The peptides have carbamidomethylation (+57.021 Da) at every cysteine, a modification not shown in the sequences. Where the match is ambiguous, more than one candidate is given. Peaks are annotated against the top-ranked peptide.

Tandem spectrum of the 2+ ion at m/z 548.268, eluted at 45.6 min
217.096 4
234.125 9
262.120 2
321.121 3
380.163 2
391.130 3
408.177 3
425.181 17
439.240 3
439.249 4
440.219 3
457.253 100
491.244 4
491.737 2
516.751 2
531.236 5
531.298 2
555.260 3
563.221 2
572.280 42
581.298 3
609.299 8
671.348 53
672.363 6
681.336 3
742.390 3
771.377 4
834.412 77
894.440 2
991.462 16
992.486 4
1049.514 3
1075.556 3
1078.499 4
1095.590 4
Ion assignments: 457.253 y(4), 572.280 y(5), 671.348 y(6), 834.412 y(7), 491.244 y(8)++, 262.120 b(2), 425.181 b(3), 439.240 y(4)-H2O, 234.125 a(2), 440.219 int VDPQ
Peptide call: NFYVDPQGR (99%)
Modified residues: none
Elemental formula: C49H70N14O15
Backbone bonds with an ion: 5 of 8
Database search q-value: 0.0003
Observed mass: 1094.521 Da

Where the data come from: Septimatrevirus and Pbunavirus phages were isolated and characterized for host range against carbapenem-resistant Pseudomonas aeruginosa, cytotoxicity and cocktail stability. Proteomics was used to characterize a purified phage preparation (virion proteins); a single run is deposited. Enzymatic digestion was performed using trypsin. The measurements were made on timsTOF HT.